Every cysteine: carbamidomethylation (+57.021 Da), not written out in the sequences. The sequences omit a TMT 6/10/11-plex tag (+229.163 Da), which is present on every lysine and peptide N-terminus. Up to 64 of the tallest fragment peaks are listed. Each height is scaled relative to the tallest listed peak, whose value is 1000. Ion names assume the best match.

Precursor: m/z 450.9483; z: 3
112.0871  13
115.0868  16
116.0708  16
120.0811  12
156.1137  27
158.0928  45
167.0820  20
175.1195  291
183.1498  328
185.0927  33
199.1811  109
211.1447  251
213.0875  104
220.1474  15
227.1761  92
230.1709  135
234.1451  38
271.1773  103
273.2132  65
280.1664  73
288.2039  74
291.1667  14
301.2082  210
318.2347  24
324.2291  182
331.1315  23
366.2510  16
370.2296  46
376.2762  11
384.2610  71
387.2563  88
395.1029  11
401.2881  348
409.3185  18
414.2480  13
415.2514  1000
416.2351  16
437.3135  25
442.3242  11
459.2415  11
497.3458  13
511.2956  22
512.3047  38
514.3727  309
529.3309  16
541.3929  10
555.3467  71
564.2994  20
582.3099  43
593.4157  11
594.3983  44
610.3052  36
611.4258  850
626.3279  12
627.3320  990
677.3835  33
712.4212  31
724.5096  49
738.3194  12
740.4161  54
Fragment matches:
mz,ion
112.0871,imm R-NH3
158.0928,y1-NH3
175.1195,y1
183.1498,int. LP-CO
185.0927,int. PD-CO
199.1811,int. IL-CO
211.1447,int. LP
213.0875,int. PD
227.1761,int. IL
230.1709,tag ion
271.1773,y2-NH3
273.2132,a1
288.2039,y2
301.2082,b1
324.2291,int. LPI
384.2610,y3-NH3
387.2563,a2
401.2881,y3
415.2514,b2
437.3135,int. LPIL
497.3458,y4-NH3
512.3047,b3
514.3727,y4
594.3983,y5-NH3
610.3052,b4-NH3
611.4258,y5
627.3320,b4
712.4212,a5
724.5096,y6
740.4161,b5
First choice: ANPDLPILIR, probability 99%
Chemical formula: C59[13C]4H108N15[15N]O16
Monoisotopic mass: 1349.8234 Da
Mass error: -0.2 ppm
Species: Homo sapiens

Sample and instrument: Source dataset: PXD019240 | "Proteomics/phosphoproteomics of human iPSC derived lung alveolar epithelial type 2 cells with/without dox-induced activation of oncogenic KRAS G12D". The material is from Homo sapiens. The sample: strain: iPSC line with NKX2-1 GFP and SFTPC tdTomato reporters; material: iPSC-derived alveolar epithelial type 2 cells; genotype: doxycycline-inducible KRAS G12D in AAVS1; extract: whole proteome; tmt mix: doxycycline vs vehicle. Protease for the digest: trypsin. The spectra were recorded on Q Exactive HF-X. Charge deconvolution was applied to those fragments whose charge was readable.